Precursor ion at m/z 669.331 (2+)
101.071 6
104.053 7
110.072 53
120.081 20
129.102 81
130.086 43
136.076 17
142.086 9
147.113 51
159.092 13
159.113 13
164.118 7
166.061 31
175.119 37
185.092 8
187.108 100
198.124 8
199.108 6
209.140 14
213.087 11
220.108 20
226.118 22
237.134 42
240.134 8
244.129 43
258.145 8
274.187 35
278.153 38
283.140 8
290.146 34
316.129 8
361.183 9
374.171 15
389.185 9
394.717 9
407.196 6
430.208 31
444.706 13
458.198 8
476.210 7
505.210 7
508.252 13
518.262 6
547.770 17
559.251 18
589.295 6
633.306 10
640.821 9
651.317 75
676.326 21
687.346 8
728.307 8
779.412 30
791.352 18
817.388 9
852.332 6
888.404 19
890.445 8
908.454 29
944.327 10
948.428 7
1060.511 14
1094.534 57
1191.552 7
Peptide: GK[Carboxymethyl]WEKPFEMK (prob. 75%)
Measured neutral mass: 1336.647 Da
Peaks accounted for: 147.113 is y1, 278.153 is y2, 407.196 is y3, 651.317 is y5, 779.412 is y6, 908.454 is y7, 1094.534 is y8, 547.770 is y8(2+), 640.821 is y9(2+), 244.129 is b2, 430.208 is b3, 559.251 is b4, 687.346 is b5, 1060.511 is b8, 1191.552 is b9, 129.102 is y1-18, 130.086 is y1-17, 389.185 is y3-18, 633.306 is y5-18, 890.445 is y7-18, 226.118 is b2-18, 240.134 is internal EK-18, 258.145 is internal EK, 316.129 is internal WE, 374.171 is internal PFE, 505.210 is internal PFEM, 104.053 is imm M, 120.081 is imm F, 159.092 is imm W

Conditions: Organisms in this study: Homo sapiens and Mycobacterium tuberculosis H37Rv. Experimental condition: material: exhaled breath condensate; extract: total protein, trypsin digest. The digest was prepared with trypsin. The instrument used was Q Exactive HF-X.